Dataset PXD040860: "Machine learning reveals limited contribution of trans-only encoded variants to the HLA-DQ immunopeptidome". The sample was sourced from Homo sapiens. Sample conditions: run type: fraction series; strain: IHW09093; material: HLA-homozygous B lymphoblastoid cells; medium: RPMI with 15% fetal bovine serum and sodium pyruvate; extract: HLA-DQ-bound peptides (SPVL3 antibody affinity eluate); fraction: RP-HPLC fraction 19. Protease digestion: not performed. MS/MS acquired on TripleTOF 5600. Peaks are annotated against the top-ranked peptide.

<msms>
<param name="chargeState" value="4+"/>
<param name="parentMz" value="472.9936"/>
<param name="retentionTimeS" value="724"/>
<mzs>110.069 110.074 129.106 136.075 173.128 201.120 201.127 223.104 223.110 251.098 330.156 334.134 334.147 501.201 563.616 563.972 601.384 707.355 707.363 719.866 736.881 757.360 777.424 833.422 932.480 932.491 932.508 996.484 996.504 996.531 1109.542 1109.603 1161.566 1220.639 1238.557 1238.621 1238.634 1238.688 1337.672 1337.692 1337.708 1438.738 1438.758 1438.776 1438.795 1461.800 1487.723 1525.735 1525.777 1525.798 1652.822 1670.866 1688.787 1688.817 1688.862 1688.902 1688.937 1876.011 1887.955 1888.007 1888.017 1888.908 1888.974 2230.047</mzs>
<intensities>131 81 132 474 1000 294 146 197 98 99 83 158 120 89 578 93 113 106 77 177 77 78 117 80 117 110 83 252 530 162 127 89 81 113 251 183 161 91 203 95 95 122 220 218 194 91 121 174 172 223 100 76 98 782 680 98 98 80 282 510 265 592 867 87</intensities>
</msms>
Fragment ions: 996.484: y8, 1109.603: y9 +I, 1238.621: y10 +E, 1337.692: y11 +V, 1438.738: y12 +T, 719.866: y12++, 1525.777: y13 +S, 1688.817: y14 +Y, 563.616: y14+++, 201.120: b2 +TV, 707.355: y6-CH4SO, 932.491: y8-CH4SO, 1220.639: y10-H2O, 1670.866: y14-H2O, 173.128: a2, 1888.974: parent, 110.069: Imm-H, 136.075: Imm-Y
Suggested sequence: TVYSTVEIPKKM(ox)ENPH (confidence 0.90)
Modifications: oxidation on M12; Chemical formula: C83H133N21O27S; Monoisotopic mass: 1887.9400 Da; Protein match: SLAM family member 7 (SLAMF7, Q9NQ25); Organism: Homo sapiens; Neutral mass: 1887.945 Da